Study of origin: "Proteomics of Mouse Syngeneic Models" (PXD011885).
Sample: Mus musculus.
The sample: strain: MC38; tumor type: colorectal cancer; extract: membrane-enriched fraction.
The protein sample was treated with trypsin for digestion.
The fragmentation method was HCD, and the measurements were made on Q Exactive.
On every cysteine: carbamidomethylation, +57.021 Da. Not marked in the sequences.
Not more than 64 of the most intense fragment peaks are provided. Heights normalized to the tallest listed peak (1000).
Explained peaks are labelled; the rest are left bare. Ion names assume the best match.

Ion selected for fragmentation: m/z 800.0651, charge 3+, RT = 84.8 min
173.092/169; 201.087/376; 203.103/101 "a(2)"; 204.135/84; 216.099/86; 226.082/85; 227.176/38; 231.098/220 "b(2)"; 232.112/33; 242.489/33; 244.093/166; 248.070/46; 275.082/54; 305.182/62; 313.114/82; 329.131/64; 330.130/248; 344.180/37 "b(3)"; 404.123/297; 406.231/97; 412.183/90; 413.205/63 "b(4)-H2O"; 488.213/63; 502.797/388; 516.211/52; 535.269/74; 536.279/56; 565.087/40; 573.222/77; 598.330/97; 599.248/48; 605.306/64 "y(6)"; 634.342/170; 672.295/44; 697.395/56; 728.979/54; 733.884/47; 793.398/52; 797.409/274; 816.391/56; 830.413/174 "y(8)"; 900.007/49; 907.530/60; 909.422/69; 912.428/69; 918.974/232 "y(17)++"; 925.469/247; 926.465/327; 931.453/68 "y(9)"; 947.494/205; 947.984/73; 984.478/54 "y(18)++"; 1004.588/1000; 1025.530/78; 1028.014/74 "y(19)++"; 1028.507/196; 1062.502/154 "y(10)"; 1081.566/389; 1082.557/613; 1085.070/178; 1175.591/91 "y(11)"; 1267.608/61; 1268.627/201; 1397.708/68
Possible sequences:
  TELSMPIQSHVIMTPQSQSAGR 90%
Mods: none
Molecular formula: C100H168N30O34S2
Calculated mass: 2397.1781 Da
Precursor mass error: -1.9 ppm
Intensity explained: 15%
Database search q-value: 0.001
Protein: Cyclic AMP-dependent transcription factor ATF-7 (Atf7, Q3TZR9)
Measured neutral mass: 2397.173 Da
Another precursor seems to contribute: AEEWGVQYVETSAK (2+, m/z 798.88): b(2) 201.09, y(3) 305.18, b(3) 330.13, y(4) 406.23, b(4) 516.21, y(6) 634.34, b(6) 672.30, y(7) 797.41, y(8) 925.47